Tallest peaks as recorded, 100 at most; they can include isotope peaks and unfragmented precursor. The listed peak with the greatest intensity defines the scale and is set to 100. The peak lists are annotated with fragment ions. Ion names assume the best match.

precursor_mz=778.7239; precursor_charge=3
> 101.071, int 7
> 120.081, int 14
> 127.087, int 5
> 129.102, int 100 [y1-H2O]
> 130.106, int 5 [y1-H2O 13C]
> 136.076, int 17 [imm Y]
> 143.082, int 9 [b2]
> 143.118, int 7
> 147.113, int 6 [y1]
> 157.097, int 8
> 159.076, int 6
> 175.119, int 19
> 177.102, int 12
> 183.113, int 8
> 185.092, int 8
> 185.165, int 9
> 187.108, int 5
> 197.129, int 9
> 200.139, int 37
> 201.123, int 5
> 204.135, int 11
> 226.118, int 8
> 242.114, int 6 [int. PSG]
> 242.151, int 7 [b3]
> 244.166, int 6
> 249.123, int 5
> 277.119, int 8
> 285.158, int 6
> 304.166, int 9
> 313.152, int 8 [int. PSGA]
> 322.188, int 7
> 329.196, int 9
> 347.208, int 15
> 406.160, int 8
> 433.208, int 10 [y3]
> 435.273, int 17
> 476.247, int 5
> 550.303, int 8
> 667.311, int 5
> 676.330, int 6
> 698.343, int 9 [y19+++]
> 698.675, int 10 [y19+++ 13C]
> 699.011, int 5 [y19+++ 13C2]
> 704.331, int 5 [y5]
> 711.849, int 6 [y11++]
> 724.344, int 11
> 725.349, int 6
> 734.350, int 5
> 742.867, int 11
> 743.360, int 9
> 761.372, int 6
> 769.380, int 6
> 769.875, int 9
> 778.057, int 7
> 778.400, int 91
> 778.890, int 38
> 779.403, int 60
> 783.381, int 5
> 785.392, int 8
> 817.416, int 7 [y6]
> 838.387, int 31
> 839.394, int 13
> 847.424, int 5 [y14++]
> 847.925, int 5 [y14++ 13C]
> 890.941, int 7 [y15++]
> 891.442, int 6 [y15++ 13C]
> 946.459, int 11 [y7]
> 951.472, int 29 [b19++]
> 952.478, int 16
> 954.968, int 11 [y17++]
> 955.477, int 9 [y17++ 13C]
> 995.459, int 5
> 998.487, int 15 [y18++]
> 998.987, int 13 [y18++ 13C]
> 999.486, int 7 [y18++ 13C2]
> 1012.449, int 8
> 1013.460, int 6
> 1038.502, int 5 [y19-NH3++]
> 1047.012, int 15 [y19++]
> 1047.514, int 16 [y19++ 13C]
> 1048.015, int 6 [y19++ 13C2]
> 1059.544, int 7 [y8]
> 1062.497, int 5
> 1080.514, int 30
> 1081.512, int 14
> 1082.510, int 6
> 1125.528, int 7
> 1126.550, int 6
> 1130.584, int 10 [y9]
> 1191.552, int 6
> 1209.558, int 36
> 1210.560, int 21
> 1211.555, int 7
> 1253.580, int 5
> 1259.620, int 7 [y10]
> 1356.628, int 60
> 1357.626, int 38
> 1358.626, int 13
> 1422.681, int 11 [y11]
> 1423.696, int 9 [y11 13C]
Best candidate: AAVPSGASTGIYEALELRDND[Carbamidomethyl]K
Confidence: 55%
Close rivals: AAVPSGASTGIYEALELRD[Carbamidomethyl]NDK (prob. 10%)
Positional isomers that this scan does not fully resolve.
Precursor neutral mass: 2333.150 Da

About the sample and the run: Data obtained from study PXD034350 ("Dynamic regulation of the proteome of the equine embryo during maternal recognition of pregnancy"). The sample was taken from Equus caballus. Sample conditions: material: embryo (conceptus). Enzyme used for proteolysis: trypsin. Instrument = Q Exactive HF; fragmentation = HCD.